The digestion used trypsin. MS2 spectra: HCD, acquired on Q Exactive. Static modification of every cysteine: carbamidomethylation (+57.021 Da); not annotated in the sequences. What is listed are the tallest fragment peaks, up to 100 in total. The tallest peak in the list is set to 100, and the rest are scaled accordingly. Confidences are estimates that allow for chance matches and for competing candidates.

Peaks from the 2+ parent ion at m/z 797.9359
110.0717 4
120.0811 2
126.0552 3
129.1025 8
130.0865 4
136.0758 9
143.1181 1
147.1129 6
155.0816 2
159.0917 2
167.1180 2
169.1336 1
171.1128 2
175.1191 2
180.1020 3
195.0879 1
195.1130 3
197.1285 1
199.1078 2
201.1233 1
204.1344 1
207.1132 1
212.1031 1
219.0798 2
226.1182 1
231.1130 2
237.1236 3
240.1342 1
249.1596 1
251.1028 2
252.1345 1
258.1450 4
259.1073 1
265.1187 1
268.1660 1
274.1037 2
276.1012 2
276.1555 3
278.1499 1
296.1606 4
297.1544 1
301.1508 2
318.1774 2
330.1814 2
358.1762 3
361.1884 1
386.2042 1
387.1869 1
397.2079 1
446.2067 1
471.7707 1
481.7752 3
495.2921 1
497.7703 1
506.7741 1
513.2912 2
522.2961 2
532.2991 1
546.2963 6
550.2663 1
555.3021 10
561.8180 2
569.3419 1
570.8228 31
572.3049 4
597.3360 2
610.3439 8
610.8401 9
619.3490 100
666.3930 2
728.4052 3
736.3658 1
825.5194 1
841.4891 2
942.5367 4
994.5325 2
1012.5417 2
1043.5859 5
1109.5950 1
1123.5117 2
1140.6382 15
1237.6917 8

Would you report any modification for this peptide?
Yep: cyclisation to pyroglutamate on the N-terminus.

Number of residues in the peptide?
Peptide length = 14 residues.

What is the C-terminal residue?
K (lysine).

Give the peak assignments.
y1 +K at 147.1129; y2 +E at 276.1555; y5 +PAQ at 572.3049; y6 +R at 728.4052; y7 +L at 841.4891; y8 +T at 942.5367; y8^2 at 471.7707; y9 +T at 1043.5859; y9^2 at 522.2961; y10 +P at 1140.6382; y10^2 at 570.8228; y11 +P at 1237.6917; y11^2 at 619.3490; b2 +(pyro)-QF at 259.1073; b3 +V at 358.1762; y1-H2O at 129.1025; y1-NH3 at 130.0865; y2-H2O at 258.1450; y3-H2O at 386.2042; y3-NH3 at 387.1869; y9-H2O^2 at 513.2912; y10-H2O^2 at 561.8180; y11-H2O^2 at 610.3439; y11-NH3^2 at 610.8401; b7-H2O at 736.3658; a2 at 231.1130; a3 at 330.1814; internal-PP-CO at 167.1180; internal-VP-CO at 169.1336; internal-PT-CO at 171.1128; internal-PP at 195.1130; internal-VP at 197.1285; internal-PT at 199.1078; internal-PPT-H2O at 278.1499; internal-PPT at 296.1606; internal-PAQ at 297.1544; internal-PPTT at 397.2079; internal-PTTLR at 569.3419; internal-PPTTLR at 666.3930; immonium F at 120.0811

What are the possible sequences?
(pyro)-QFVPPTTLRPAQEK (prob. 0.99)

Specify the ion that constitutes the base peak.
Peak at m/z 619.3490, assigned y11^2: the last 11 residues (PPTTLRPAQEK), charge 2+.

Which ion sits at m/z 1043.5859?
The ion observed at m/z 1043.5859 is y9. It represents the last 9 residues (TTLRPAQEK), charge 1+.